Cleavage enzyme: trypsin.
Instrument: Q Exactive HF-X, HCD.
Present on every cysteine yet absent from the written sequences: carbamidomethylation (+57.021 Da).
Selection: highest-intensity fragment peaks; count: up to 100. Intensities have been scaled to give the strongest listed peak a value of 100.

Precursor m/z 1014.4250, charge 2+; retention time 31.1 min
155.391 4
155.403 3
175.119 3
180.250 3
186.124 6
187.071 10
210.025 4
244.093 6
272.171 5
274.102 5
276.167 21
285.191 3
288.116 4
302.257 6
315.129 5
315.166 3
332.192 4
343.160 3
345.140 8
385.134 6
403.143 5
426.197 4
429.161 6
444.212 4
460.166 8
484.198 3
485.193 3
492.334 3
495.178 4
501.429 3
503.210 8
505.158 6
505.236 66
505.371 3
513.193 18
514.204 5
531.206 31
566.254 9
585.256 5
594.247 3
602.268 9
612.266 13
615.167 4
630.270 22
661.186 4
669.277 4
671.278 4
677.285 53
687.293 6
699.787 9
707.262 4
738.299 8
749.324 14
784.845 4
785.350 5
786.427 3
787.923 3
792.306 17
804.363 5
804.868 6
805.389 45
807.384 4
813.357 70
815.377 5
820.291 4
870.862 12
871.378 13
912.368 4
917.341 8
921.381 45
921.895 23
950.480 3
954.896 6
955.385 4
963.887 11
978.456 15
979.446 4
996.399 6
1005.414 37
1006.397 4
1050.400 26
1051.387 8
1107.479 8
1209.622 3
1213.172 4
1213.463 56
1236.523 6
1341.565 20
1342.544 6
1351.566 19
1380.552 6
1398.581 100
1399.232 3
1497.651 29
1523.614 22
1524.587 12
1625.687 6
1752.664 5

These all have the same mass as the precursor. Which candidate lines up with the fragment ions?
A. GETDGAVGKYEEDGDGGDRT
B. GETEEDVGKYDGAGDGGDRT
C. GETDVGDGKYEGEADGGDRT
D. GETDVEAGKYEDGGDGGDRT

Option A, GETDGAVGKYEEDGDGGDRT. Matched b and y ions stand at 32 for A, 12 for B, 14 for C and 14 for D.

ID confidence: 0.99
Marked peaks:
mz,ion
186.124,int(GK)
187.071,b2
244.093,int(DGA)
274.102,int(TDG)
276.167,y2
285.191,int(VGK)
288.116,b3
343.160,int(DGAV)
345.140,int(TDGA)
385.134,b4-H2O
403.143,b4
460.166,b5
503.210,a6
505.236,y5
513.193,b6-H2O
531.206,b6
612.266,b7-H2O
630.270,b7
669.277,b8-H2O
671.278,y12++
677.285,y7
687.293,b8
699.787,y13++
749.324,y14++
784.845,y15++
785.350,y15++ iso1
792.306,y8
804.363,y16-H2O++
804.868,y16-H2O++ iso1
813.357,y16++
815.377,b9
870.862,y17++
921.381,y18++
954.896,b19++
978.456,b10
1005.414,precursor-H2O++
1050.400,y10
1107.479,b11
1213.463,y11
1236.523,b12
1341.565,y12
1351.566,b13
1380.552,y13-H2O
1398.581,y13
1497.651,y14
1523.614,b15
1625.687,y16
1752.664,b18